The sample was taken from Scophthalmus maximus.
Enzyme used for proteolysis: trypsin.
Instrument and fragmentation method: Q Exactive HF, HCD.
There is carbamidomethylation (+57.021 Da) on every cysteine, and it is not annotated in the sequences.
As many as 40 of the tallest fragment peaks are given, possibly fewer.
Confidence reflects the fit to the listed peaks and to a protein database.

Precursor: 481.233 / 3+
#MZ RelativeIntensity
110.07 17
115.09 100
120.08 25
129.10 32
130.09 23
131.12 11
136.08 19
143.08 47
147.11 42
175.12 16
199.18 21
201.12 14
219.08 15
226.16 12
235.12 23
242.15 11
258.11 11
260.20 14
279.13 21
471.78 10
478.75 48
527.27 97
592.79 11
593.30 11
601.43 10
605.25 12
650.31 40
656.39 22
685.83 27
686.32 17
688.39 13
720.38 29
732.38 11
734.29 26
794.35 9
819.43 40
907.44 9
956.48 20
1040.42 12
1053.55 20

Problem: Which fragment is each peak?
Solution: imm. H 110.07 | a2 115.09 | y1-H2O 129.10 | y1-NH3 130.09 | b2 143.08 | y1 147.11 | int(PH) 235.12 | b3 258.11 | y2 260.20 | y8²⁺ 478.75 | y9²⁺ 527.27 | y10²⁺ 592.79 | b6-H2O 605.25 | y11²⁺ 650.31 | y12²⁺ 685.83 | y6 688.39 | y7 819.43 | y8 956.48 | y9 1053.55

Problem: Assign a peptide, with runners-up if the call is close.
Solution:
1. AADMPHMDIEALK (prob. 0.99)